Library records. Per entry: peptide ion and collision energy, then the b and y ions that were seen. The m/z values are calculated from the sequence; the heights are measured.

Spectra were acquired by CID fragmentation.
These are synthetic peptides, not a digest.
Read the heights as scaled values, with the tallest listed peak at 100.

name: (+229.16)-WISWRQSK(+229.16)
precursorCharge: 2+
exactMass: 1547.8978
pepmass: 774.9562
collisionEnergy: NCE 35
MZ: [376.276, 416.250, 463.308, 467.277, 479.777, 510.793, 529.334, 543.806, 567.335, 587.322, 591.366, 616.366, 747.467, 802.445, 933.547, 958.546, 1020.579, 1086.605, 1133.663, 1173.637]
rel: [40, 85, 30, 5, 5, 10, 55, 10, 5, 20, 45, 40, 80, 15, 35, 45, 100, 10, 85, 20]
label: ["y1", "b1", "y2", "y5++", "b5++", "y6++", "b2", "b6++", "y7++", "b7++", "y3", "b3", "y4", "b4", "y5", "b5", "y6", "b6", "y7", "b7"]

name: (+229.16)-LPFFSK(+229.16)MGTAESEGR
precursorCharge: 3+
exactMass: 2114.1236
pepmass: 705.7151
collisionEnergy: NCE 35
MZ: [232.140, 343.254, 448.215, 577.258, 587.375, 589.871, 648.295, 655.391, 683.901, 691.351, 734.444, 749.342, 764.885, 769.944, 806.364, 821.476, 834.465, 838.419, 877.981, 886.946, 937.404, 942.503, 971.013]
rel: [6, 16, 6, 1, 2, 6, 4, 4, 4, 5, 4, 1, 5, 4, 5, 2, 15, 3, 10, 100, 3, 23, 4]
label: ["y2", "b1", "y4", "y5", "b3", "b6++", "y6", "b7++", "b8++", "y11++", "b4", "y7", "y12++", "b10++", "y8", "b5", "b11++", "y13++", "b12++", "y14++", "y9", "b13++", "b14++"]

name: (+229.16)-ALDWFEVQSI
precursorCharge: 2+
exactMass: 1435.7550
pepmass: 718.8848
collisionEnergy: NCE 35
MZ: [219.134, 301.207, 347.193, 414.291, 446.261, 529.318, 575.304, 862.466, 991.509, 1090.577, 1136.562, 1218.636]
rel: [8, 8, 20, 8, 16, 24, 36, 32, 100, 84, 8, 36]
label: ["y2", "b1", "y3", "b2", "y4", "b3", "y5", "b5", "b6", "b7", "y9", "b8"]

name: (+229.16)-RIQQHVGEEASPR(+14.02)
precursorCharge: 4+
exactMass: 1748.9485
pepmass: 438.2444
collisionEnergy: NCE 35
MZ: [187.113, 189.135, 222.632, 286.187, 287.153, 298.182, 314.211, 331.205, 350.212, 351.674, 373.219, 375.188, 378.240, 380.185, 386.271, 393.226, 417.874, 429.719, 444.257, 446.769, 455.569, 459.919, 488.930, 496.304, 498.249, 499.355, 521.281, 524.814, 562.278, 573.299, 589.336, 626.307, 653.857, 689.375, 702.342, 759.363]
rel: [5, 7, 2, 19, 8, 9, 2, 7, 26, 11, 32, 8, 6, 8, 10, 50, 33, 100, 18, 88, 6, 32, 9, 28, 9, 5, 2, 19, 4, 20, 24, 2, 14, 5, 6, 12]
label: ["y3++", "y1", "y4++", "y2", "y5++", "b5+++", "b3++", "b6+++", "b7+++", "y6++", "y3", "y10+++", "b4++", "y7++", "b1", "b8+++", "y11+++", "y8++", "y4", "b5++", "y12+++", "b10+++", "b11+++", "b6++", "y9++", "b2", "b12+++", "b7++", "y10++", "y5", "b8++", "y11++", "b9++", "b10++", "y6", "y7"]

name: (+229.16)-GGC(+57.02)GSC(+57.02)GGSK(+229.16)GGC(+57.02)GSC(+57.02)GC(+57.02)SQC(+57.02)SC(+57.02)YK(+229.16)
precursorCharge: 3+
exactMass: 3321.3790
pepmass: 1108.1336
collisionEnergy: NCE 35
MZ: [344.213, 376.276, 504.244, 539.339, 561.265, 648.297, 661.280, 683.834, 689.791, 699.370, 712.345, 740.855, 769.807, 786.402, 808.328, 813.323, 820.871, 841.833, 849.382, 865.349, 892.898, 921.849, 922.371, 946.432, 950.359, 972.913, 978.870, 1001.424, 1009.403, 1074.491, 1081.439, 1124.955, 1157.499, 1161.523, 1188.984, 1201.015, 1229.526, 1258.036, 1269.000, 1312.516, 1321.554, 1338.052, 1366.661, 1378.575, 1381.568, 1392.531, 1410.078, 1423.682, 1474.063, 1480.704, 1490.094, 1518.605, 1538.606, 1625.638, 1640.734, 1682.659, 1697.756, 1784.788, 1842.690, 1899.711, 1956.733]
rel: [1, 22, 10, 30, 6, 10, 6, 24, 6, 27, 22, 21, 4, 49, 18, 9, 39, 12, 24, 12, 30, 3, 21, 79, 7, 39, 7, 49, 21, 100, 81, 9, 31, 64, 76, 24, 27, 55, 34, 22, 22, 37, 15, 75, 21, 37, 36, 10, 36, 7, 13, 25, 55, 13, 6, 27, 6, 4, 6, 7, 19]
label: ["b2", "y1", "b3", "y2", "b4", "b5", "y8++", "b10++", "y9++", "y3", "b11++", "b12++", "y10++", "y4", "b6", "y11++", "b13++", "y12++", "b14++", "b7", "b15++", "y13++", "b8", "y5", "y14++", "b16++", "y15++", "b17++", "b9", "y6", "b18++", "b19++", "y16++", "y7", "b20++", "y17++", "y18++", "y19++", "b21++", "b22++", "y8", "y20++", "b10", "y9", "y21++", "b23++", "y22++", "b11", "b24++", "b12", "y23++", "y24++", "y10", "y11", "b13", "y12", "b14", "b15", "y13", "y14", "y15"]

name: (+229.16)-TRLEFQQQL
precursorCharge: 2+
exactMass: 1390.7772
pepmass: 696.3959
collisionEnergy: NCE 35
MZ: [260.160, 331.218, 365.226, 388.219, 438.761, 487.319, 502.790, 516.278, 566.819, 600.403, 630.849, 663.346, 729.446, 876.514, 1004.573, 1061.574, 1132.631, 1260.690]
rel: [2, 1, 5, 2, 2, 6, 15, 1, 55, 6, 100, 6, 19, 10, 19, 3, 21, 1]
label: ["y2", "b1", "b4++", "y3", "b5++", "b2", "b6++", "y4", "b7++", "b3", "b8++", "y5", "b4", "b5", "b6", "y8", "b7", "b8"]

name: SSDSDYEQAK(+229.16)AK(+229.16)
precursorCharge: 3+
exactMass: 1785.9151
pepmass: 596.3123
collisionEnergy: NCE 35
MZ: [376.276, 377.130, 402.789, 438.308, 447.313, 492.157, 502.337, 566.858, 648.390, 655.221, 670.812, 706.331, 749.419, 784.263, 806.933, 983.359]
rel: [33, 8, 83, 67, 83, 17, 58, 50, 25, 8, 100, 50, 33, 17, 42, 8]
label: ["y1", "b4", "y3++", "y4++", "y2", "b5", "y5++", "y6++", "y7++", "b6", "b10++", "b11++", "y9++", "b7", "y10++", "b9"]

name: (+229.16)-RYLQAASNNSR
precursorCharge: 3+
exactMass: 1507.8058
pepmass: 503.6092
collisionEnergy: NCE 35
MZ: [175.119, 376.194, 395.742, 431.261, 466.779, 490.237, 567.317, 577.269, 624.338, 648.306, 667.854, 719.343]
rel: [40, 40, 40, 20, 60, 20, 60, 100, 80, 60, 80, 60]
label: ["y1", "y3", "b4++", "b5++", "b6++", "y4", "b8++", "y5", "b9++", "y6", "b10++", "y7"]

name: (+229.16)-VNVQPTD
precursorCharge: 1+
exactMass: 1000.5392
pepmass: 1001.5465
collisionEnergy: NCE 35
MZ: [329.239, 443.282, 542.350, 559.272, 670.409, 767.461, 868.509]
rel: [5, 18, 27, 9, 100, 3, 15]
label: ["b1", "b2", "b3", "y5", "b4", "b5", "b6"]